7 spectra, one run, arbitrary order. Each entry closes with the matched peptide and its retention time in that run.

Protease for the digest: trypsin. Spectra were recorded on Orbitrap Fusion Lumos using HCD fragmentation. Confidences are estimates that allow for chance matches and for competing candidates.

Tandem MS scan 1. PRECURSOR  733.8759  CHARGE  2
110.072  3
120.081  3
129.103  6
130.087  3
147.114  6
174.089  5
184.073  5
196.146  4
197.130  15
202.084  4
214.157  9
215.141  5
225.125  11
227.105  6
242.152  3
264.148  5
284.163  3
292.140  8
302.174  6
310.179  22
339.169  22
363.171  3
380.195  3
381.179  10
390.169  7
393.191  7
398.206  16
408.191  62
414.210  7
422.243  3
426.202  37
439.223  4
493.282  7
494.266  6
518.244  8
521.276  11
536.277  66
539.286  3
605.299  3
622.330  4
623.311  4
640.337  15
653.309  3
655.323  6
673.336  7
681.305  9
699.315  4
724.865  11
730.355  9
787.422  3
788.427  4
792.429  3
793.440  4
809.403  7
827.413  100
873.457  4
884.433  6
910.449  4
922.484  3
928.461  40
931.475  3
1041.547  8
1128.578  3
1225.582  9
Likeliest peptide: (-17.03)-QLNSLTPGHPEYK
Confidence in the match: almost certain, 99%
Explained peaks:
110.072  3 <imm H>
120.081  3 <?>
129.103  6 <y1-H2O>
130.087  3 <y1-NH3>
147.114  6 <y1>
174.089  5 <int(NS-CO)>
184.073  5 <int(NS-H2O)>
196.146  4 <?>
197.130  15 <a2>
202.084  4 <int(NS)>
214.157  9 <?>
215.141  5 <int(LT)>
225.125  11 <b2>
227.105  6 <int(PE)>
242.152  3 <?>
264.148  5 <?>
284.163  3 <int(SLT-H2O)>
292.140  8 <?>
302.174  6 <int(SLT)>
310.179  22 <y2>
339.169  22 <b3>
363.171  3 <?>
380.195  3 <?>
381.179  10 <?>
390.169  7 <int(PEY)>
393.191  7 <int(TPGH)>
398.206  16 <a4>
408.191  62 <b4-H2O>
414.210  7 <y7^2>
422.243  3 <?>
426.202  37 <b4>
439.223  4 <y3>
493.282  7 <?>
494.266  6 <?>
518.244  8 <int(PGHPE)>
521.276  11 <y9^2>
536.277  66 <y4>
539.286  3 <b5>
605.299  3 <?>
622.330  4 <b6-H2O>
623.311  4 <b6-NH3>
640.337  15 <b6>
653.309  3 <?>
655.323  6 <y5-H2O>
673.336  7 <y5>
681.305  9 <int(PGHPEY)>
699.315  4 <?>
724.865  11 <precursor-H2O^2>
730.355  9 <y6>
787.422  3 <?>
788.427  4 <?>
792.429  3 <?>
793.440  4 <?>
809.403  7 <y7-H2O>
827.413  100 <y7>
873.457  4 <?>
884.433  6 <?>
910.449  4 <y8-H2O>
922.484  3 <?>
928.461  40 <y8>
931.475  3 <b9>
1041.547  8 <y9>
1128.578  3 <y10>
1225.582  9 <?>
Retention time: 53.1 min

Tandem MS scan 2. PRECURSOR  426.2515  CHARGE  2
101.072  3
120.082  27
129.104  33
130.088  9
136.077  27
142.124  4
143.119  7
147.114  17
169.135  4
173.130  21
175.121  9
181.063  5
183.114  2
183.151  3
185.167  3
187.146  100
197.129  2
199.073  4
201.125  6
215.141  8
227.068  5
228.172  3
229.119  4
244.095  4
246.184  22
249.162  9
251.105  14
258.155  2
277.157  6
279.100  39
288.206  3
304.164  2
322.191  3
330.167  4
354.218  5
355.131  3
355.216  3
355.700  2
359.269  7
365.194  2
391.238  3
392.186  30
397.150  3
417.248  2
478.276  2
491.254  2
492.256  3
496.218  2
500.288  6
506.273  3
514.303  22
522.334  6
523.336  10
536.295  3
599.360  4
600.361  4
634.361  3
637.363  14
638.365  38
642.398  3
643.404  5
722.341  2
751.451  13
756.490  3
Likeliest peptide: TLDYLVK
Confidence in the match: almost certain, 99%
Explained peaks:
101.072  3 <?>
120.082  27 <?>
129.104  33 <y1-H2O>
130.088  9 <y1-NH3>
136.077  27 <imm Y>
142.124  4 <?>
143.119  7 <?>
147.114  17 <y1>
169.135  4 <?>
173.130  21 <?>
175.121  9 <?>
181.063  5 <?>
183.114  2 <?>
183.151  3 <?>
185.167  3 <?>
187.146  100 <a2>
197.129  2 <b2-H2O>
199.073  4 <?>
201.125  6 <?>
215.141  8 <b2>
227.068  5 <?>
228.172  3 <y2-H2O>
229.119  4 <?>
244.095  4 <?>
246.184  22 <y2>
249.162  9 <?>
251.105  14 <?>
258.155  2 <?>
277.157  6 <?>
279.100  39 <?>
288.206  3 <?>
304.164  2 <?>
322.191  3 <?>
330.167  4 <b3>
354.218  5 <?>
355.131  3 <?>
355.216  3 <?>
355.700  2 <?>
359.269  7 <y3>
365.194  2 <?>
391.238  3 <?>
392.186  30 <int(LDY)>
397.150  3 <?>
417.248  2 <precursor-H2O^2>
478.276  2 <?>
491.254  2 <int(DYLV)>
492.256  3 <?>
496.218  2 <?>
500.288  6 <?>
506.273  3 <?>
514.303  22 <?>
522.334  6 <y4>
523.336  10 <?>
536.295  3 <?>
599.360  4 <?>
600.361  4 <?>
634.361  3 <?>
637.363  14 <y5>
638.365  38 <?>
642.398  3 <?>
643.404  5 <?>
722.341  2 <?>
751.451  13 <?>
756.490  3 <?>
Retention time: 50.2 min

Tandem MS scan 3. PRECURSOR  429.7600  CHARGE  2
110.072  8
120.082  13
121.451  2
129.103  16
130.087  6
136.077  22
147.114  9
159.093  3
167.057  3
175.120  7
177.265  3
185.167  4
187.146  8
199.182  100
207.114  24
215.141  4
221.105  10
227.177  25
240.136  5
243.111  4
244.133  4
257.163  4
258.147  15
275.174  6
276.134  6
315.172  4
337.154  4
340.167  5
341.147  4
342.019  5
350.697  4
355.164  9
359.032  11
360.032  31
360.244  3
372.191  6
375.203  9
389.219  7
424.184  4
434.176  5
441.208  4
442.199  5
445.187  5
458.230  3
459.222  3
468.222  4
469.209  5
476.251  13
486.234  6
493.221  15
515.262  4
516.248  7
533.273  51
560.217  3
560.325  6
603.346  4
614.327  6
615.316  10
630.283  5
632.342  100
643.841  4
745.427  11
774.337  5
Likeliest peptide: LIVGSNQK
Confidence in the match: almost certain, 99%
Explained peaks:
110.072  8 <?>
120.082  13 <?>
121.451  2 <?>
129.103  16 <y1-H2O>
130.087  6 <y1-NH3>
136.077  22 <?>
147.114  9 <y1>
159.093  3 <?>
167.057  3 <?>
175.120  7 <?>
177.265  3 <?>
185.167  4 <?>
187.146  8 <?>
199.182  100 <a2>
207.114  24 <?>
215.141  4 <?>
221.105  10 <?>
227.177  25 <b2>
240.136  5 <?>
243.111  4 <int(NQ)>
244.133  4 <int(VGS)>
257.163  4 <y2-H2O>
258.147  15 <y2-NH3>
275.174  6 <y2>
276.134  6 <?>
315.172  4 <?>
337.154  4 <?>
340.167  5 <?>
341.147  4 <?>
342.019  5 <?>
350.697  4 <?>
355.164  9 <?>
359.032  11 <?>
360.032  31 <?>
360.244  3 <?>
372.191  6 <y3-NH3>
375.203  9 <?>
389.219  7 <y3>
424.184  4 <?>
434.176  5 <?>
441.208  4 <?>
442.199  5 <?>
445.187  5 <?>
458.230  3 <?>
459.222  3 <y4-NH3>
468.222  4 <?>
469.209  5 <?>
476.251  13 <y4>
486.234  6 <?>
493.221  15 <?>
515.262  4 <y5-H2O>
516.248  7 <y5-NH3>
533.273  51 <y5>
560.217  3 <?>
560.325  6 <?>
603.346  4 <?>
614.327  6 <y6-H2O>
615.316  10 <y6-NH3>
630.283  5 <?>
632.342  100 <y6>
643.841  4 <?>
745.427  11 <y7>
774.337  5 <?>
Retention time: 23.0 min

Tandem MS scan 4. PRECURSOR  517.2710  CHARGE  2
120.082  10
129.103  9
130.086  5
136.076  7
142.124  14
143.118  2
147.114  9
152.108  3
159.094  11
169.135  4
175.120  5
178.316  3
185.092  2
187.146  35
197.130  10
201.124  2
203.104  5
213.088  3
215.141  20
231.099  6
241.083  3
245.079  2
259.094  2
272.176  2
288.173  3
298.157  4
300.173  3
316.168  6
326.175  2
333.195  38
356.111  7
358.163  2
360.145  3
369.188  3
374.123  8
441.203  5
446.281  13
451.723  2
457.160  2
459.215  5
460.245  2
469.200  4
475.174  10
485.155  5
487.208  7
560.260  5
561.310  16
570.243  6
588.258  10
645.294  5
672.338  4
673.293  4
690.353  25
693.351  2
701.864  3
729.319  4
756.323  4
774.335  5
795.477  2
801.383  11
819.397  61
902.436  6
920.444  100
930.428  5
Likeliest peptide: ITEEDLWK
Confidence in the match: almost certain, 99%
Explained peaks:
120.082  10 <?>
129.103  9 <y1-H2O>
130.086  5 <y1-NH3>
136.076  7 <?>
142.124  14 <?>
143.118  2 <?>
147.114  9 <y1>
152.108  3 <?>
159.094  11 <imm W>
169.135  4 <?>
175.120  5 <?>
178.316  3 <?>
185.092  2 <?>
187.146  35 <a2>
197.130  10 <b2-H2O>
201.124  2 <?>
203.104  5 <int(TE-CO)>
213.088  3 <int(TE-H2O)>
215.141  20 <b2>
231.099  6 <int(TE)>
241.083  3 <int(EE-H2O)>
245.079  2 <int(ED)>
259.094  2 <int(EE)>
272.176  2 <int(LW-CO)>
288.173  3 <?>
298.157  4 <?>
300.173  3 <int(LW)>
316.168  6 <y2-NH3>
326.175  2 <b3-H2O>
333.195  38 <y2>
356.111  7 <int(EED-H2O)>
358.163  2 <int(EDL)>
360.145  3 <int(TEE)>
369.188  3 <?>
374.123  8 <int(EED)>
441.203  5 <?>
446.281  13 <y3>
451.723  2 <y7-H2O^2>
457.160  2 <?>
459.215  5 <?>
460.245  2 <?>
469.200  4 <?>
475.174  10 <int(TEED)>
485.155  5 <?>
487.208  7 <int(EEDL)>
560.260  5 <a5>
561.310  16 <y4>
570.243  6 <b5-H2O>
588.258  10 <b5>
645.294  5 <?>
672.338  4 <y5-H2O>
673.293  4 <?>
690.353  25 <y5>
693.351  2 <?>
701.864  3 <?>
729.319  4 <?>
756.323  4 <?>
774.335  5 <?>
795.477  2 <?>
801.383  11 <y6-H2O>
819.397  61 <y6>
902.436  6 <y7-H2O>
920.444  100 <y7>
930.428  5 <?>
Retention time: 54.3 min

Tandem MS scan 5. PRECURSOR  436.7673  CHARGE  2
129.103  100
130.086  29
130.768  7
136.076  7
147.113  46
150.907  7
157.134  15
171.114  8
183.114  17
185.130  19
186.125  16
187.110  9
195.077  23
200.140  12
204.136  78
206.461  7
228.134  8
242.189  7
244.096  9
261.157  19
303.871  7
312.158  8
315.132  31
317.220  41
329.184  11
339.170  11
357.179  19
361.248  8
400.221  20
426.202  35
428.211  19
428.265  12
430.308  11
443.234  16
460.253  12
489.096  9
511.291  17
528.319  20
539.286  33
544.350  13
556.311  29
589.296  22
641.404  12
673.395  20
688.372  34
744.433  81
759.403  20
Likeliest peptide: KAENILGK
Confidence in the match: almost certain, 99%
Explained peaks:
129.103  100 <y1-H2O>
130.086  29 <y1-NH3>
130.768  7 <?>
136.076  7 <?>
147.113  46 <y1>
150.907  7 <?>
157.134  15 <?>
171.114  8 <int(LG)>
183.114  17 <b2-NH3>
185.130  19 <?>
186.125  16 <y2-H2O>
187.110  9 <y2-NH3>
195.077  23 <?>
200.140  12 <b2>
204.136  78 <y2>
206.461  7 <?>
228.134  8 <?>
242.189  7 <?>
244.096  9 <int(EN)>
261.157  19 <?>
303.871  7 <?>
312.158  8 <b3-NH3>
315.132  31 <int(AEN)>
317.220  41 <y3>
329.184  11 <b3>
339.170  11 <int(ENI-H2O)>
357.179  19 <int(ENI)>
361.248  8 <?>
400.221  20 <?>
426.202  35 <b4-NH3>
428.211  19 <?>
428.265  12 <?>
430.308  11 <y4>
443.234  16 <b4>
460.253  12 <?>
489.096  9 <?>
511.291  17 <?>
528.319  20 <a5>
539.286  33 <b5-NH3>
544.350  13 <y5>
556.311  29 <b5>
589.296  22 <?>
641.404  12 <?>
673.395  20 <y6>
688.372  34 <?>
744.433  81 <y7>
759.403  20 <?>
Retention time: 18.5 min

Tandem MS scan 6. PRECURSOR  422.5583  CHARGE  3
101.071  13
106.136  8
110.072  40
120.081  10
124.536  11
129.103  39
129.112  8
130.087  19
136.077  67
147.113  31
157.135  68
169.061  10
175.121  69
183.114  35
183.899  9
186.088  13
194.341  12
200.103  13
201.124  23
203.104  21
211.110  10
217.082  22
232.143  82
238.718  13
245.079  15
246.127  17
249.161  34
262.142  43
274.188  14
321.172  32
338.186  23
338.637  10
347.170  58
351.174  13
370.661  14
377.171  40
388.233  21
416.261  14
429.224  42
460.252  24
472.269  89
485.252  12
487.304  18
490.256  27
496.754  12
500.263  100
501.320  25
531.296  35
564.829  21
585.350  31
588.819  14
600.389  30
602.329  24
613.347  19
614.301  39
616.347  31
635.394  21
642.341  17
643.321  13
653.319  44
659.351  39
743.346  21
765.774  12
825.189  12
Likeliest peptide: RTGGGAIYIDDK
Confidence in the match: almost certain, 99%
Explained peaks:
101.071  13 <?>
106.136  8 <?>
110.072  40 <?>
120.081  10 <?>
124.536  11 <?>
129.103  39 <y1-H2O>
129.112  8 <a1>
130.087  19 <y1-NH3>
136.077  67 <imm Y>
147.113  31 <y1>
157.135  68 <?>
169.061  10 <?>
175.121  69 <?>
183.114  35 <?>
183.899  9 <?>
186.088  13 <int(GGA)>
194.341  12 <?>
200.103  13 <?>
201.124  23 <?>
203.104  21 <?>
211.110  10 <?>
217.082  22 <?>
232.143  82 <?>
238.718  13 <?>
245.079  15 <?>
246.127  17 <?>
249.161  34 <?>
262.142  43 <y2>
274.188  14 <?>
321.172  32 <?>
338.186  23 <?>
338.637  10 <?>
347.170  58 <?>
351.174  13 <?>
370.661  14 <?>
377.171  40 <y3>
388.233  21 <?>
416.261  14 <?>
429.224  42 <b5>
460.252  24 <?>
472.269  89 <a6>
485.252  12 <?>
487.304  18 <?>
490.256  27 <y4>
496.754  12 <?>
500.263  100 <b6>
501.320  25 <?>
531.296  35 <?>
564.829  21 <?>
585.350  31 <a7>
588.819  14 <?>
600.389  30 <?>
602.329  24 <?>
613.347  19 <b7>
614.301  39 <?>
616.347  31 <?>
635.394  21 <?>
642.341  17 <?>
643.321  13 <?>
653.319  44 <y5>
659.351  39 <?>
743.346  21 <?>
765.774  12 <?>
825.189  12 <?>
Retention time: 30.1 min

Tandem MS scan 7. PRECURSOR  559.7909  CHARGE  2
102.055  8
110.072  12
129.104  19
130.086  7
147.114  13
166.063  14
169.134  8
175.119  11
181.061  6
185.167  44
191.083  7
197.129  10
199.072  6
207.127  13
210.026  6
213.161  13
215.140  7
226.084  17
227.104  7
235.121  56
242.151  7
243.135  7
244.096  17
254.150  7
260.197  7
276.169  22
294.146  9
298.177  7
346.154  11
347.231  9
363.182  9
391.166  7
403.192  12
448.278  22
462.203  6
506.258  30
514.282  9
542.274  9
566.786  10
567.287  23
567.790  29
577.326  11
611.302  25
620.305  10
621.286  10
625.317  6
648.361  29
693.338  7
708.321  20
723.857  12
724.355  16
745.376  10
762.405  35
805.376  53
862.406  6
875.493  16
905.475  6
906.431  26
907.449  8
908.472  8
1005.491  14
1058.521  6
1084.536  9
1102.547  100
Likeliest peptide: ENLNAETSLK
Confidence in the match: almost certain, 99%
Explained peaks:
102.055  8 <a1>
110.072  12 <?>
129.104  19 <y1-H2O>
130.086  7 <y1-NH3>
147.114  13 <y1>
166.063  14 <?>
169.134  8 <?>
175.119  11 <?>
181.061  6 <?>
185.167  44 <?>
191.083  7 <?>
197.129  10 <?>
199.072  6 <?>
207.127  13 <?>
210.026  6 <?>
213.161  13 <?>
215.140  7 <?>
226.084  17 <b2-H2O>
227.104  7 <?>
235.121  56 <?>
242.151  7 <?>
243.135  7 <?>
244.096  17 <b2>
254.150  7 <?>
260.197  7 <y2>
276.169  22 <?>
294.146  9 <?>
298.177  7 <?>
346.154  11 <?>
347.231  9 <y3>
363.182  9 <?>
391.166  7 <?>
403.192  12 <?>
448.278  22 <y4>
462.203  6 <?>
506.258  30 <?>
514.282  9 <?>
542.274  9 <?>
566.786  10 <?>
567.287  23 <?>
567.790  29 <?>
577.326  11 <y5>
611.302  25 <?>
620.305  10 <?>
621.286  10 <?>
625.317  6 <?>
648.361  29 <y6>
693.338  7 <?>
708.321  20 <?>
723.857  12 <?>
724.355  16 <?>
745.376  10 <y7-NH3>
762.405  35 <y7>
805.376  53 <?>
862.406  6 <?>
875.493  16 <y8>
905.475  6 <?>
906.431  26 <?>
907.449  8 <?>
908.472  8 <?>
1005.491  14 <?>
1058.521  6 <?>
1084.536  9 <?>
1102.547  100 <?>
Probably mixed in: VLQPHPVTPSDTETR/3 at m/z 559.63, with y1 175.119, b2 213.161, y2 276.169, y4 506.258, y5 621.286, y6 708.321, y7 805.376, y9 1005.491, y10 1102.547
Retention time: 38.1 min